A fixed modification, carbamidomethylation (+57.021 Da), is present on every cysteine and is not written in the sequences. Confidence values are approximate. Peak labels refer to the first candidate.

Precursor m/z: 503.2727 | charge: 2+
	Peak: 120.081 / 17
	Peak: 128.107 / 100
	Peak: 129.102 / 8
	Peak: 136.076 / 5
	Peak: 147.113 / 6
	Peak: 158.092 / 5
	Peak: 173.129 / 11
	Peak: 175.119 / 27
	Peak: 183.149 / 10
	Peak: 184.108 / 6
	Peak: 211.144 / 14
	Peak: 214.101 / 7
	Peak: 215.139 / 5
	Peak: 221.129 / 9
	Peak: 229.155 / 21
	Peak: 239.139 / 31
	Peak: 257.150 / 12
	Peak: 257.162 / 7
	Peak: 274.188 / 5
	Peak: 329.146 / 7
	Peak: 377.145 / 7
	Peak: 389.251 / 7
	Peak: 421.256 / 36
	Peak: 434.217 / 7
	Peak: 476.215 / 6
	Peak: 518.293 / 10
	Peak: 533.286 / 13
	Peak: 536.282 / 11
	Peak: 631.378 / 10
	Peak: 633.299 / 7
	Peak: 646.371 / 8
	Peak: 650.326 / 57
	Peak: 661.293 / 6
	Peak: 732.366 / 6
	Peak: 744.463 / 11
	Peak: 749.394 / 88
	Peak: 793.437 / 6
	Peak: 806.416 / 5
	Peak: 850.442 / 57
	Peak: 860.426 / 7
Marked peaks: 175.119 y1, 274.188 y2, 421.256 y3, 536.282 y4, 650.326 y5, 749.394 y6, 850.442 y7, 257.150 b2, 158.092 y1-17, 257.162 y2-17, 633.299 y5-17, 239.139 b2-18, 128.107 a1, 229.155 a2, 329.146 internal VND, 377.145 internal NDF, 476.215 internal VNDF, 120.081 imm F
Plausible peptides:
- [Acetyl]-LTVNDFVR (near certain)
Calculated monoisotopic mass: 1004.5291 Da | Intensity explained: 74% | Order not fixed by the main ion series: none

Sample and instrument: The sample comes from Homo sapiens. The sample: clinical group: histologically normal; time: adult; material: heart; extract: SDS-PAGE gel protein fractionation; method: gel fractionation, LTQ Orbitrap Elite; fraction: 10. The digestion used trypsin. Precursors were fragmented using HCD.